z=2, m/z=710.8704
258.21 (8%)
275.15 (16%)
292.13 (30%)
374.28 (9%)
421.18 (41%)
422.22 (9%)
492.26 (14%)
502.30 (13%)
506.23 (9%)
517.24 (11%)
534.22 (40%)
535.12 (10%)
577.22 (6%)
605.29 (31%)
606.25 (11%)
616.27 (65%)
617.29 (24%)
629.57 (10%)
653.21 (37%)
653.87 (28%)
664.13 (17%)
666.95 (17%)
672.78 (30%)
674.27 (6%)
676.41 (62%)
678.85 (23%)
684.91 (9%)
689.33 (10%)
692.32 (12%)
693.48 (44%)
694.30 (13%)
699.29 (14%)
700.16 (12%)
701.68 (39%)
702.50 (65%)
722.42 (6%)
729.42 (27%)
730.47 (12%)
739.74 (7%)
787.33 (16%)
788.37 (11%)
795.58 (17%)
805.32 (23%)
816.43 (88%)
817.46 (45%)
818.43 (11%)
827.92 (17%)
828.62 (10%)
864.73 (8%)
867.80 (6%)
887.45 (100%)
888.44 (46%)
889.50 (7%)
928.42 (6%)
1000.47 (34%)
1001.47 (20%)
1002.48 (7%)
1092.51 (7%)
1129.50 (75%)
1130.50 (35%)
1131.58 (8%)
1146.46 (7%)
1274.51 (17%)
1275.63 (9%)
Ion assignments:
275.15  y2 +QK
374.28  y3 +V
502.30  y4 +Q
616.27  y5 +N
729.42  y6 +I
816.43  y7 +S
887.45  y8 +A
1000.47  y9 +I
1129.50  y10 +E
629.57  y11++ +Q
292.13  b2 +YQ
421.18  b3 +E
534.22  b4 +I
605.29  b5 +A
692.32  b6 +S
805.32  b7 +I
1146.46  b10 +NQV
1274.51  b11 +Q
258.21  y2-NH3
517.24  b4-NH3
674.27  b6-H2O
787.33  b7-H2O
506.23  a4
577.22  a5
701.68  precursor-H2O++
422.22  b3 isotope
535.12  b4 isotope
606.25  b5 isotope
617.29  y5 isotope
730.47  y6 isotope
817.46  y7 isotope
888.44  y8 isotope
1001.47  y9 isotope
1130.50  y10 isotope
1275.63  b11 isotope
Peptide: YQEIASINQVQK
Match probability: 90%
Calculated mass: 1419.7358 Da | Error: -6.7 ppm | Explained intensity: 65% | Observed mass: 1419.726 Da | Residues whose order the peaks leave open: none

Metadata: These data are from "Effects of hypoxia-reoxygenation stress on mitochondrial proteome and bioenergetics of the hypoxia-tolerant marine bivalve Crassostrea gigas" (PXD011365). This one is from Magallana gigas. Recorded for this sample: material: gill mitochondria; extract: phosphoprotein-enriched mitochondrial proteins. Protein digestion was performed with trypsin. Fragment m/z values are accurate only to about 0.5.